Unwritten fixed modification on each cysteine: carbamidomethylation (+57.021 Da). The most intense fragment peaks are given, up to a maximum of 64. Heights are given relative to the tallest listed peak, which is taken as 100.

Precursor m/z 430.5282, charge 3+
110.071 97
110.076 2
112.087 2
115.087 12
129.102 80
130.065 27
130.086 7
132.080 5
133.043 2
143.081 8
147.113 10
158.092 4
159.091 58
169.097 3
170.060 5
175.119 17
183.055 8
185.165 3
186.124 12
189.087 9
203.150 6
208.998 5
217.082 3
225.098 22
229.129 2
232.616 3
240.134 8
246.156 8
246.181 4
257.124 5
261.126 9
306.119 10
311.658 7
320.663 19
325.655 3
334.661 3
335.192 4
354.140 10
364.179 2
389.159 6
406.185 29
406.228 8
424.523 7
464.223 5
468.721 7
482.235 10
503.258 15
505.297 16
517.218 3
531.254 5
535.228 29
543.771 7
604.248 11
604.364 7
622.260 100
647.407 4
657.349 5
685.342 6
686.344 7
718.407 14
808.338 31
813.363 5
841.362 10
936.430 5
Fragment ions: 175.119 is y1, 246.156 is y2, 406.185 is y3, 535.228 is y4, 622.260 is y5, 808.338 is y6, 936.430 is y7, 468.721 is y7^2, 225.098 is b2, 354.140 is b3, 482.235 is b4, 334.661 is b5^2, 158.092 is y1-17, 229.129 is y2-17, 389.159 is y3-17, 517.218 is y4-18, 604.248 is y5-18, 464.223 is b4-18, 232.616 is b4-18^2, 325.655 is b5-18^2, 424.523 is precursor-18^3, 189.087 is internal SE-28, 217.082 is internal SE, 531.254 is internal SEKW, 110.071 is imm. H, 112.087 is imm. R-17, 133.043 is imm. C(cam), 159.091 is imm. W
Likeliest peptide: HSEKWSECAR
Probability correct: 0.99
Molecular formula: C53H80N18O18S | Theoretical neutral mass: 1288.5619 Da | Precursor mass error: +0.7 ppm | Bonds covered: 8 of 9 | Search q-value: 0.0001 | Source protein: Titin (TTN, Q8WZ42) | Residues: 24100-24109 | Precursor neutral mass: 1288.563 Da

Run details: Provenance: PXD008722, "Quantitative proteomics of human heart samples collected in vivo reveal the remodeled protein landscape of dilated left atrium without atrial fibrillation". Origin (species): Homo sapiens. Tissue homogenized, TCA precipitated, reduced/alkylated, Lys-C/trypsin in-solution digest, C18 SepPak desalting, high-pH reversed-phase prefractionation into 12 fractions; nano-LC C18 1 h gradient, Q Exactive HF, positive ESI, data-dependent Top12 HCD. The sample: material: right atrium biopsy; clinical group: mitral valve regurgitation; fraction: 2. The protein sample was treated with trypsin for digestion. The method of fragmentation was HCD.